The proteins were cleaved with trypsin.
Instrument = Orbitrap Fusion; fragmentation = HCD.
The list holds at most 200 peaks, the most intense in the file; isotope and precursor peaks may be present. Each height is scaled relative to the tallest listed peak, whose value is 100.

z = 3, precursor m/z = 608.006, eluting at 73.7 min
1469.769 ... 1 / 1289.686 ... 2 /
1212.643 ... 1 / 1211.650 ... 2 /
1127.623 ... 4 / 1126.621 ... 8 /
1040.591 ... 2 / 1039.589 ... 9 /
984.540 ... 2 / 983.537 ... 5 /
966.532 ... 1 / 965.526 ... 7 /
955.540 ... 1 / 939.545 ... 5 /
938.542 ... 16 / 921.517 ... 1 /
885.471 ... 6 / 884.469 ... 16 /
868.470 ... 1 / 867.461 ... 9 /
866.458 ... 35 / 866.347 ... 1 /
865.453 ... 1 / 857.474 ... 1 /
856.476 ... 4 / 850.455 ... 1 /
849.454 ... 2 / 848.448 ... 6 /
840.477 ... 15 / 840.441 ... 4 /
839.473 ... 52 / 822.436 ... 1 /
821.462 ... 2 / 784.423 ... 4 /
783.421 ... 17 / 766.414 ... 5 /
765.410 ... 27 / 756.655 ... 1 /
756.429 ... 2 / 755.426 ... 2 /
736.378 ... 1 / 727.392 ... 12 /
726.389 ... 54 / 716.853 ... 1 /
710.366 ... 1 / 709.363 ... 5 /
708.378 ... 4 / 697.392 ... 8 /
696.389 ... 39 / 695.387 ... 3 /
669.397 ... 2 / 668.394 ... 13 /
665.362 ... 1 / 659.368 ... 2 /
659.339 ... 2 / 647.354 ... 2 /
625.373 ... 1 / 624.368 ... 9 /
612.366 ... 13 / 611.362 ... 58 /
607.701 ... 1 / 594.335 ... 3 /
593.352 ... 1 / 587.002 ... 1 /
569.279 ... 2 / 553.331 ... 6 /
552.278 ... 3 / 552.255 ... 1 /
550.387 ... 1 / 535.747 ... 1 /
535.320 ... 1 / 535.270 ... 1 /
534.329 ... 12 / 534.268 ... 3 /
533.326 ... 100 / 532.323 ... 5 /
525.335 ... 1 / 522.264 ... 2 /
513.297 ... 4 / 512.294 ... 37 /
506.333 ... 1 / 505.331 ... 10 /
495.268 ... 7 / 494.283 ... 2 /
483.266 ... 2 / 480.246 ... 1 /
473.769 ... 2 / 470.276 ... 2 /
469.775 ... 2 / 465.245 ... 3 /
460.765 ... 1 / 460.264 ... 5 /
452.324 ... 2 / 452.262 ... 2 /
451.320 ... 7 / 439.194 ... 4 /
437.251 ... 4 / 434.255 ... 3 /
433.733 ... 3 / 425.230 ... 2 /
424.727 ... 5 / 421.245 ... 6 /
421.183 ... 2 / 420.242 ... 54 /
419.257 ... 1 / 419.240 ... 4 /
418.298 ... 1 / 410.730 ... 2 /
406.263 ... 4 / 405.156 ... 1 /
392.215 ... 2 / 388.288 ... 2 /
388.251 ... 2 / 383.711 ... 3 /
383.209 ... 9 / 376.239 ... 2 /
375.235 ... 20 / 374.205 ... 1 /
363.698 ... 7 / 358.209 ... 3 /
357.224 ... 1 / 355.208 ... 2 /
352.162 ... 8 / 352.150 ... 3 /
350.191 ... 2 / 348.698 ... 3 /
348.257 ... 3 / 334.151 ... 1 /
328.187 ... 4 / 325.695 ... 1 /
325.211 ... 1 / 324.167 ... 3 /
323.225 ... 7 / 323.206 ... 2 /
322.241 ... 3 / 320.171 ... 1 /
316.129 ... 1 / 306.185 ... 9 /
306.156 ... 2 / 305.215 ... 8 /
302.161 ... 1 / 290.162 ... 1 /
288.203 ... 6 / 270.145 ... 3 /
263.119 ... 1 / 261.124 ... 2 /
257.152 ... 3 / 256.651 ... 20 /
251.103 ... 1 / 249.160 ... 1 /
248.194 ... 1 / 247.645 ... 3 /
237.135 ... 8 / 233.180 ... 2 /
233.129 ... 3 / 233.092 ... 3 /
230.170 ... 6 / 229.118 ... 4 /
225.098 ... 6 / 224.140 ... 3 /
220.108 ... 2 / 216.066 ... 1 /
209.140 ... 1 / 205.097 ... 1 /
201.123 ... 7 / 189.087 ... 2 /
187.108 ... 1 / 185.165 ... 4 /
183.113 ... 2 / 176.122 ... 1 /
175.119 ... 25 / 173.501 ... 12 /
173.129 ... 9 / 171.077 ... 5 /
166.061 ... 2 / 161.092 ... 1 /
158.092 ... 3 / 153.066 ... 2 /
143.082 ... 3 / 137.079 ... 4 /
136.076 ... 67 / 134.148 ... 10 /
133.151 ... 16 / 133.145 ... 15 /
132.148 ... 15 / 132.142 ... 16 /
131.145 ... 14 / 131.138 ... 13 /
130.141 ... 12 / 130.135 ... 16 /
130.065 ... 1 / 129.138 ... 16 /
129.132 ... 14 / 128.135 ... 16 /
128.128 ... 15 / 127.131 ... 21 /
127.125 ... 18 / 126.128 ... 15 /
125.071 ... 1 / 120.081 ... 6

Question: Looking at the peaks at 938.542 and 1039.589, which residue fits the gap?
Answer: The distance between the peaks is 101.047, which fits the residue mass of threonine (T), 101.048.

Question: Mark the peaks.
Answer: 126.128 tag reporter, 127.125 tag reporter, 127.131 tag reporter, 128.128 tag reporter, 128.135 tag reporter, 129.132 tag reporter, 129.138 tag reporter, 130.135 tag reporter, 130.141 tag reporter, 131.138 tag reporter, 131.145 tag reporter, 132.142 tag reporter, 132.148 tag reporter, 133.145 tag reporter, 133.151 tag reporter, 134.148 tag reporter, 136.076 imm. Y, 137.079 imm. Y isotope, 158.092 y_1-NH3, 161.092 internal-ST-CO, 171.077 internal-ST-H2O, 173.129 internal-TV-CO, 175.119 y_1, 176.122 y_1 isotope, 183.113 internal-TV-H2O, 189.087 internal-ST, 201.123 internal-TV, 209.140 internal-VH-CO, 225.098 internal-HS, 229.118 internal-ID, 233.092 internal-YS-H2O, 237.135 internal-VH, 247.645 y_4-H2O²⁺, 251.103 internal-YS, 256.651 y_4²⁺, 257.152 y_4²⁺ isotope, 288.203 y_2, 305.215 cleaved tag, 306.156 internal-VHS-H2O, 306.185 y_5²⁺, 324.167 internal-VHS, 328.187 internal-VID, 352.150 internal-YST, 352.162 internal-DVH, 357.224 y_3-H2O, 358.209 y_3-NH3, 363.698 y_6²⁺, 375.235 y_3, 376.239 y_3 isotope, 420.242 b_1, 421.245 b_1 isotope, 437.251 internal-VHSL, 439.194 internal-DVHS, 465.245 internal-IDVH, 469.775 y_8²⁺, 470.276 y_8²⁺ isotope, 494.283 y_4-H2O, 495.268 y_4-NH3, 505.331 a_2, 506.333 a_2 isotope, 512.294 y_4, 513.297 y_4 isotope, 533.326 b_2, 534.329 b_2 isotope, 593.352 y_5-H2O, 594.335 y_5-NH3, 611.362 y_5, 612.366 y_5 isotope, 668.394 a_3, 669.397 a_3 isotope, 696.389 b_3, 697.392 b_3 isotope, 708.378 y_6-H2O, 709.363 y_6-NH3, 710.366 y_6-NH3 isotope, 726.389 y_6, 727.392 y_6 isotope, 755.426 a_4, 756.429 a_4 isotope, 765.410 b_4-H2O, 766.414 b_4-H2O isotope, 783.421 b_4, 784.423 b_4 isotope, 821.462 y_7-H2O, 839.473 y_7, 840.477 y_7 isotope, 856.476 a_5, 857.474 a_5 isotope, 866.458 b_5-H2O, 867.461 b_5-H2O isotope, 868.470 b_5-H2O 2nd isotope, 884.469 b_5, 885.471 b_5 isotope, 921.517 y_8-NH3, 938.542 y_8, 939.545 y_8 isotope, 955.540 a_6, 965.526 b_6-H2O, 966.532 b_6-H2O isotope, 983.537 b_6, 984.540 b_6 isotope, 1039.589 y_9, 1040.591 y_9 isotope, 1126.621 y_10, 1127.623 y_10 isotope, 1211.650 b_8, 1212.643 b_8 isotope, 1289.686 y_11

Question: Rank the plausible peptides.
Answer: (+304.21)-DLYSTVIDVHSLR - 0.99